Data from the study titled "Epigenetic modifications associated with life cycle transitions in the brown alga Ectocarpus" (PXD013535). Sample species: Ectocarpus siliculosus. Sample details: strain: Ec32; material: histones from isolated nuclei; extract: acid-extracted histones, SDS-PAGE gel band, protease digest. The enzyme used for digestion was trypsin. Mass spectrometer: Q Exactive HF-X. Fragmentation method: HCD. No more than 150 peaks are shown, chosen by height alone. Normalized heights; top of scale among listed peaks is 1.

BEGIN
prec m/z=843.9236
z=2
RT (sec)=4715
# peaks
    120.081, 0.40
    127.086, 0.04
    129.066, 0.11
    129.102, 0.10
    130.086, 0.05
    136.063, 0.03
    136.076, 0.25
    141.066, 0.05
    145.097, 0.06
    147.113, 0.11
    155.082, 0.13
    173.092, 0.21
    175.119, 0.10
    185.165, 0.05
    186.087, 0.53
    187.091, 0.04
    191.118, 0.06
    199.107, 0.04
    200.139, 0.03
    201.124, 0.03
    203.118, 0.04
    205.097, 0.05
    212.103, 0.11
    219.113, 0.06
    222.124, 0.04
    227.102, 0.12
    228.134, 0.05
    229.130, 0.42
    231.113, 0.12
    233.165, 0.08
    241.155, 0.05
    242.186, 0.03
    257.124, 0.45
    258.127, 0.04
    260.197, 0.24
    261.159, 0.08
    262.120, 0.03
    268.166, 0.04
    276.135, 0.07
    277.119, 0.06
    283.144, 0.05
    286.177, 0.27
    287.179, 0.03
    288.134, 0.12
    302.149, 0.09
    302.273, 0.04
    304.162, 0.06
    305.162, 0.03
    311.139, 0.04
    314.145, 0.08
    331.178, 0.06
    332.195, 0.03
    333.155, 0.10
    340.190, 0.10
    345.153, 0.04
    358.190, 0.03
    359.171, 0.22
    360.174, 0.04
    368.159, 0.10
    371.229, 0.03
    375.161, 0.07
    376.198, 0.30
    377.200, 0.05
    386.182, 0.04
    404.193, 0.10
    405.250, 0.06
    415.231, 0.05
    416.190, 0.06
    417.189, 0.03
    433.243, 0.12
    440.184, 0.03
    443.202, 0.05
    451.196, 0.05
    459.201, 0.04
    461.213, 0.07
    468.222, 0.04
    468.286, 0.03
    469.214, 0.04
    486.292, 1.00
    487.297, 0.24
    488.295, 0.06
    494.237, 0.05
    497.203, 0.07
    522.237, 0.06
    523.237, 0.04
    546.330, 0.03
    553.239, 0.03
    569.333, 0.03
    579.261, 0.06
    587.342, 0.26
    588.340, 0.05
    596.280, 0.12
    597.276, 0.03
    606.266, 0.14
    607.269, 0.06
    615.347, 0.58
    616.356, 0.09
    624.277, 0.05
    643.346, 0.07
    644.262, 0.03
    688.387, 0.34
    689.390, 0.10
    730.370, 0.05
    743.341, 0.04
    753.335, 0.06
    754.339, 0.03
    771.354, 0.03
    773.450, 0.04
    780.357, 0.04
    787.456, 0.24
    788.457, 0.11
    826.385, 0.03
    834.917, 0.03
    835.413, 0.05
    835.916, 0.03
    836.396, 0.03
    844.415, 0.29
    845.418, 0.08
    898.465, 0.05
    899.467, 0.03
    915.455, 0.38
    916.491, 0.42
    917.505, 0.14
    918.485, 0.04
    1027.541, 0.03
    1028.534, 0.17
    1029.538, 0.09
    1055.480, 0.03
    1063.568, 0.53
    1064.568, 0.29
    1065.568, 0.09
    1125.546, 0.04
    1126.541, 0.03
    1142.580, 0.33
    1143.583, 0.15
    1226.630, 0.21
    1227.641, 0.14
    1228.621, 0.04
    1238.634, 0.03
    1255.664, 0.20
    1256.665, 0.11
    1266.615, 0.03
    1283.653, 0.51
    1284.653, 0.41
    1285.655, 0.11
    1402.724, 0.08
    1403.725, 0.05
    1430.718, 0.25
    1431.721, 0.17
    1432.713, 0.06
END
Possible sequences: {"GAGAFGYFEVTTPELK": 0.99}
PTMs: none
Elemental formula: C79H115N17O24
Precursor mass error: +1.5 ppm
Share of listed intensity explained: 60%
Bond coverage: 13 of 15
Protein: Catalase (CAT, D7G1K9)
Location: 74-89
Protein's organism: Ectocarpus siliculosus
Fragment assignments: 120.081 immonium F | 129.066 b2 | 129.102 y1-H2O | 130.086 y1-NH3 | 136.076 immonium Y | 147.113 y1 | 186.087 b3 | 187.091 b3+i | 191.118 AF-CO internal | 199.107 TP internal | 201.124 VT internal | 205.097 FG internal | 219.113 AF internal | 227.102 PE internal | 229.130 a4 | 242.186 y2-H2O | 257.124 b4 | 258.127 b4+i | 260.197 y2 | 276.135 GAF internal | 277.119 FE internal | 283.144 YF-CO internal | 311.139 YF internal | 333.155 GAFG internal | 368.159 FGY internal | 371.229 y3-H2O | 376.198 a5 | 377.200 a5+i | 386.182 b5-H2O | 404.193 b5 | 440.184 YFE internal | 443.202 b6-H2O | 461.213 b6 | 468.286 y4-H2O | 486.292 y4 | 487.297 y4+i | 497.203 GYFE internal | 569.333 y5-H2O | 587.342 y5 | 588.340 y5+i | 596.280 a7 | 606.266 b7-H2O | 607.269 b7-H2O+i | 624.277 b7 | 688.387 y6 | 689.390 y6+i | 753.335 b8-H2O | 754.339 b8-H2O+i | 787.456 y7 | 788.457 y7+i | 834.917 parent-H2O(2+) | 835.413 parent-NH3(2+) | 835.916 parent-NH3(2+)+i | 916.491 y8 | 1063.568 y9 | 1064.568 y9+i | 1065.568 y9+2i | 1226.630 y10 | 1227.641 y10+i | 1266.615 y11-NH3 | 1283.653 y11 | 1284.653 y11+i | 1285.655 y11+2i | 1430.718 y12 | 1431.721 y12+i | 1432.713 y12+2i
Probably co-isolated: TALFLNLANDPTIER [z=2] - 173.092 b2 | 175.119 y1 | 286.177 b3 | 304.162 y2 | 433.243 b4 | 546.330 b5 | 615.347 y5 | 730.370 y6 | 773.450 b7 | 844.415 y7 | 915.455 y8 | 1028.534 y9 | 1142.580 y10 | 1255.664 y11 | 1402.724 y12